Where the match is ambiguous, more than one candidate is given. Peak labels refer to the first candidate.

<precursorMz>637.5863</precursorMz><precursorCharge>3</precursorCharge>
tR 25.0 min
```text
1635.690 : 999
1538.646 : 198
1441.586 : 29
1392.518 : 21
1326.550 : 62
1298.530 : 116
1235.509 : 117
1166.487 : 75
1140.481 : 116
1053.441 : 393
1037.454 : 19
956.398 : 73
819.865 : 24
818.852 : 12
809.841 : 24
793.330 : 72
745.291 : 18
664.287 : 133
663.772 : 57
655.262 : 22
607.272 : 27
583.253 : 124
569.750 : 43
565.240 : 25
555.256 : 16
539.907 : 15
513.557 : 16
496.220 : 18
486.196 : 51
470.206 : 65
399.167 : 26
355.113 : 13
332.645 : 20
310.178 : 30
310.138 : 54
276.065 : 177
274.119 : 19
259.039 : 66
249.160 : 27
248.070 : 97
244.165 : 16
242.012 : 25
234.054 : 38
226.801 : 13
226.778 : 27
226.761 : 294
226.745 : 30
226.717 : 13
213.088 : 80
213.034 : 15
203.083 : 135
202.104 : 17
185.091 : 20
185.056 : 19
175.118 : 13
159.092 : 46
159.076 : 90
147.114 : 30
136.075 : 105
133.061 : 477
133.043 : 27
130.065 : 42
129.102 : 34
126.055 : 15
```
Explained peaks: y1 +K = 147.11, y2 +Y = 310.18, y3 +C[Carbamidomethyl] = 470.21, y4 +H = 607.27, y5 +G = 664.29, y5^2+ = 332.65, y6 +E = 793.33, y7 +Y = 956.40, y8 +P = 1053.44, y9 +S = 1140.48, y10 +W = 1326.55, y10^2+ = 663.77, y11 +D = 1441.59, y12 +P = 1538.65, y13 +P = 1635.69, b2 +DC[Carbamidomethyl] = 276.07, y1-H2O = 129.10, y10-NH3^2+ = 655.26, y13-NH3^2+ = 809.84, b3-H2O = 355.11, a2 = 248.07, internal SP = 185.09, internal PD = 213.09, internal WS = 274.12, internal PPD = 310.14, internal PDW = 399.17, internal PDWS = 486.20, internal PPDW = 496.22, internal PPDWS = 583.25, Imm-C(cam) = 133.04, Imm-Y = 136.08, Imm-W = 159.09
Candidate sequences: {"DC[Carbamidomethyl]PPDWSPYEGHC[Carbamidomethyl]YK": 0.99}
Modified residues: carbamidomethylation on C2 and carbamidomethylation on C13; Mass error: -1.5 ppm; Intensity explained: 63%; Bond coverage: 13 of 14; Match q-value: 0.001; Protein match: BATXCTL15 (A0A1L8D640); Location: 24-38; Order taken from the database: D1-C2

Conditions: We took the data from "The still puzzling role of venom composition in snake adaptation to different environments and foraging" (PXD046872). Venoms from five sympatric pit viper species (Bothrocophias hyoprora, Bothrops taeniatus, Bothrops bilineatus smaragdinus, Bothrops brazili, Bothrops atrox) collected in the wild in the Amazon rainforest were compared. The aim was to see whether venom composition relates to arboreal versus terrestrial habitat or to species dispersal. Venom gland transcriptomes served as the database for shotgun proteomics of venoms pooled per species, each injected three times. Sample conditions: material: venom (pooled per species); extract: in-solution tryptic digest (FASP); setting: wild-caught, Amazon rainforest. Cleaved with trypsin. Acquired on Orbitrap Exploris 480.